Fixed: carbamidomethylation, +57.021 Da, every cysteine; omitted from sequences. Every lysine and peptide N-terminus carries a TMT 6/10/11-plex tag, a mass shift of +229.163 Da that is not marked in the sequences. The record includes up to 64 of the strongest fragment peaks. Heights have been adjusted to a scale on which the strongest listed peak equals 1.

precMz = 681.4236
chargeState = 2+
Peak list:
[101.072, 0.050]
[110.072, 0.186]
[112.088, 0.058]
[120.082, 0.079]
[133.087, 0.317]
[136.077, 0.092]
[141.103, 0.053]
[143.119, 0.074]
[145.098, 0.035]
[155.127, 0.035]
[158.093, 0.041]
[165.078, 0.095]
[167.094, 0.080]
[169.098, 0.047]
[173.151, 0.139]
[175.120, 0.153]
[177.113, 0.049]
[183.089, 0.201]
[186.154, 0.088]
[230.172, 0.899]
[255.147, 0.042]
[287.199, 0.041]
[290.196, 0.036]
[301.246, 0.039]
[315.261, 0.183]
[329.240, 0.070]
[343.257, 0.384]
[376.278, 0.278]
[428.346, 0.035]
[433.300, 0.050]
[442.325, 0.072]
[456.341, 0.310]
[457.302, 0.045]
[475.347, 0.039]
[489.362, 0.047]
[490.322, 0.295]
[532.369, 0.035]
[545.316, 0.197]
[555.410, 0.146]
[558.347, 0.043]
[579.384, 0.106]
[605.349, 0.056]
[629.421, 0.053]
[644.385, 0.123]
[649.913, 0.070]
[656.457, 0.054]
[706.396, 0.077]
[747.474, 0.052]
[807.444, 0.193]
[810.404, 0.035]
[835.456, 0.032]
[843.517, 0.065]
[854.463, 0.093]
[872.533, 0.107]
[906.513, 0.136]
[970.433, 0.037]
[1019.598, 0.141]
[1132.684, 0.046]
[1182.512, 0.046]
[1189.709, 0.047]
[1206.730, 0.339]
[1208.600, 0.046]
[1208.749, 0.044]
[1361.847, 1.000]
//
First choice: LLVTTDGGK [0.99]
PTMs: only the fixed ones
Theoretical neutral mass: 1360.8332 Da
Precursor mass error: -0.4 ppm
Explained intensity: 53%
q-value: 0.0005
Species: Cupriavidus necator
Neutral mass: 1360.833 Da
Order not fixed by the main ion series: none
Annotated peaks:
- 376.28: y1+ +K
- 433.30: y2+ +G
- 490.32: y3+ +G
- 605.35: y4+ +D
- 706.40: y5+ +T
- 807.44: y6+ +T
- 906.51: y7+ +V
- 1019.60: y8+ +L
- 343.26: b1+ +L
- 456.34: b2+ +L
- 555.41: b3+ +V
- 656.46: b4+ +T
- 872.53: b6+ +TD
- 315.26: a1+
- 428.35: a2+
- 1361.85: p+
- 230.17: whole tag

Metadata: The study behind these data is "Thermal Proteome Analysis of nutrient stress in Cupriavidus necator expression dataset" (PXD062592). The sample comes from Cupriavidus necator H16. enzyme=trypsin. The instrument used was Q Exactive. Charge deconvolution was applied to those fragments whose charge was readable.